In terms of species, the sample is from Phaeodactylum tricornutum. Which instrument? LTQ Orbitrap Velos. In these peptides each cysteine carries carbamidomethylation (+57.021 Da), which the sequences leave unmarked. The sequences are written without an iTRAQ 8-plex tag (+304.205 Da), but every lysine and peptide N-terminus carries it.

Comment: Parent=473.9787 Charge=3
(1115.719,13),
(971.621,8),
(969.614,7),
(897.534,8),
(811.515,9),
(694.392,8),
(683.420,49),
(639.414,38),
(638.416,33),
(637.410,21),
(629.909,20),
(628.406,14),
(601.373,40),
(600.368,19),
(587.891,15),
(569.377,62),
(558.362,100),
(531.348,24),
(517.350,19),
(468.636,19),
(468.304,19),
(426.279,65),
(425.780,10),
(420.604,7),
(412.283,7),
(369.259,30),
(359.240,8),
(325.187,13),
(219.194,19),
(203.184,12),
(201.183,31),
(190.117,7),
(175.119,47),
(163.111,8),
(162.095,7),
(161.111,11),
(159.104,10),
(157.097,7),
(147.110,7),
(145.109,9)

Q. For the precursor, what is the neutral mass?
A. 1418.914 Da [(m/z − 1.00728) × 3].

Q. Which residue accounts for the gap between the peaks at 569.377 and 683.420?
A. The gap equals 114.043 and corresponds to asparagine (N), which has a residue mass of 114.043.

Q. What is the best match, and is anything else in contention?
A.
* KNPLLAR: 0.99

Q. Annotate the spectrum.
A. 426.279 (b2++), 569.377 (y5), 683.420 (y6), 175.119 (y1), 369.259 (b1++), 531.348 (b4++), 468.636 (parent-NH3+++ iso1), 468.304 (parent-NH3+++), 587.891 (b5++), 325.187 (internal NPL), 359.240 (y3)

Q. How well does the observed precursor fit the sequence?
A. The calculated m/z equals 473.9800; accordingly, the error equals -2.8 ppm.

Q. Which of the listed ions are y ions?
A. y1, y3, y5 and y6.

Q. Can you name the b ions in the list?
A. b1, b2, b4 and b5.